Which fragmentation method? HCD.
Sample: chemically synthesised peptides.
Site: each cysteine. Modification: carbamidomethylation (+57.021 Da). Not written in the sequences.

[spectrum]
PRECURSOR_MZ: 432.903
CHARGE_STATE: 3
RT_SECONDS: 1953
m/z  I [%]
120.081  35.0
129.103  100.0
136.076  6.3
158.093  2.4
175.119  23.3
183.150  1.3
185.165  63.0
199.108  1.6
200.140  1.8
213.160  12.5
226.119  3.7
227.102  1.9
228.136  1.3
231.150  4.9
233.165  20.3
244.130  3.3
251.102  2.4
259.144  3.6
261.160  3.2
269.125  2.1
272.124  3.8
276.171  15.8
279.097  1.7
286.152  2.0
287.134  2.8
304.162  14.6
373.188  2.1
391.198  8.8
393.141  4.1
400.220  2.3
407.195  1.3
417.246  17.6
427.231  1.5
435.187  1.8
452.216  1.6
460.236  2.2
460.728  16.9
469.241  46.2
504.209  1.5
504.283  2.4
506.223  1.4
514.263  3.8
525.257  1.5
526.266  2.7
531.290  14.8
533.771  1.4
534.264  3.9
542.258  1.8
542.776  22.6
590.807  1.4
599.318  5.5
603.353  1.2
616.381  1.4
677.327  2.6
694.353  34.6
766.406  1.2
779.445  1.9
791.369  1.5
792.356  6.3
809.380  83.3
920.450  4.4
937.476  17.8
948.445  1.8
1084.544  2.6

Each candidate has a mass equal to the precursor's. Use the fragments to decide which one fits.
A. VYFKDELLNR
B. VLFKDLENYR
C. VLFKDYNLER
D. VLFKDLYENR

C; VLFKDYNLER.

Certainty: 0.99
Annotated peaks: y1 175.119 | y2 304.162 | y3 417.246 | y4 531.290 | y5 694.353 | y6 809.380 | y7 937.476 | y7++ 469.241 | y8 1084.544 | y8++ 542.776 | y9++ 599.318 | b2 213.160 | b5 603.353 | y1-NH3 158.093 | y2-H2O 286.152 | y2-NH3 287.134 | y3-NH3 400.220 | y4-NH3 514.263 | y5-NH3 677.327 | y6-H2O 791.369 | y6-NH3 792.356 | y7-NH3 920.450 | y7-H2O++ 460.236 | y7-NH3++ 460.728 | y8-H2O++ 533.771 | y8-NH3++ 534.264 | y9-NH3++ 590.807 | a2 185.165 | parent-NH3+++ 427.231 | int. NL-CO 200.140 | int. NL 228.136 | int. LF-CO 233.165 | int. KD 244.130 | int. DY-CO 251.102 | int. LF 261.160 | int. FK 276.171 | int. DY 279.097 | int. FKD 391.198 | int. DYN 393.141 | int. KDY 407.195 | int. LFKD 504.283 | int. DYNL 506.223 | immonium F 120.081 | immonium Y 136.076